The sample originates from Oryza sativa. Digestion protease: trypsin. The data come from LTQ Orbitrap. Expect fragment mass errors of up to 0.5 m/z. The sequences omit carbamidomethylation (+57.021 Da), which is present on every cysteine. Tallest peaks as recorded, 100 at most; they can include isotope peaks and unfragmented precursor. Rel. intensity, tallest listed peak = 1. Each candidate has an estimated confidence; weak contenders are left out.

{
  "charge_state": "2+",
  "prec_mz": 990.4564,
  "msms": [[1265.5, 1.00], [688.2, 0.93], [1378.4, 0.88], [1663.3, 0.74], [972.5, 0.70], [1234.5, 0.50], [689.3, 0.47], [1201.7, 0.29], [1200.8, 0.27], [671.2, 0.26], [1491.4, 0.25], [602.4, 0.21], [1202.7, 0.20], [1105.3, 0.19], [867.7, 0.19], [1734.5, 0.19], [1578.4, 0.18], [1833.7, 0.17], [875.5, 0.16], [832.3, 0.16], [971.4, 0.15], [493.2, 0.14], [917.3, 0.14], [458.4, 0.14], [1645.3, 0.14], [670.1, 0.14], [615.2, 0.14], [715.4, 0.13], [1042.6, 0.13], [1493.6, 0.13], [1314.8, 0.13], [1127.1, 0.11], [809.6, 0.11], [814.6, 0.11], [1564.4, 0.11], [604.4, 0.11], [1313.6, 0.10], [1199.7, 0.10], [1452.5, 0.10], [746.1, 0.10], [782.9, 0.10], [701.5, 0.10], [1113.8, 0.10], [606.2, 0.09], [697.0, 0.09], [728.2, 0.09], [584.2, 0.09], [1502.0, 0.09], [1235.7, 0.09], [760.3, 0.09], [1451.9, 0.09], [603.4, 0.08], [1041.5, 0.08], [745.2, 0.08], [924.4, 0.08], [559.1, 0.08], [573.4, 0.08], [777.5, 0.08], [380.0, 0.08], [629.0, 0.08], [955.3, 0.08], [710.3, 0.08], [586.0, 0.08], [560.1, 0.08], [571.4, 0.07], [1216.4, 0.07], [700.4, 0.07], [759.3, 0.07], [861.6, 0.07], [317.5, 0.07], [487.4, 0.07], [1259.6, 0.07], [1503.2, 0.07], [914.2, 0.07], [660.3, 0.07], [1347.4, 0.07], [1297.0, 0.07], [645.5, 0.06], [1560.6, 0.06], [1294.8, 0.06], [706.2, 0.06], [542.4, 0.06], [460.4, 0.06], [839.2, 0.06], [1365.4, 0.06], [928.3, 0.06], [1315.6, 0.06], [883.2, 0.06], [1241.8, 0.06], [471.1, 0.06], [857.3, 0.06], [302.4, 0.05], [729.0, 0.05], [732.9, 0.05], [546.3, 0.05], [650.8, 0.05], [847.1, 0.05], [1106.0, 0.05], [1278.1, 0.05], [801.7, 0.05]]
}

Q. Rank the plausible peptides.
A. {"AGCLSILCDDEMQAVAVK": "99%"}

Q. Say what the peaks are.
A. 615.2 y6, 1265.5 y11, 1378.4 y12 +L, 1491.4 y13 +I, 1578.4 y14 +S, 602.4 b6, 715.4 b7 +L, 1234.5 b11, 1365.4 b12 +M, 1493.6 b13 +Q, 1564.4 b14 +A, 1663.3 b15 +V, 1734.5 b16 +A, 1833.7 b17 +V, 728.2 y7-H2O, 1560.6 y14-H2O, 471.1 b5-H2O, 584.2 b6-H2O, 1216.4 b11-H2O, 1347.4 b12-H2O, 746.1 y7 or y13++, 875.5 y8 or b8, 1105.3 b10 or y10, 603.4 b6 isotope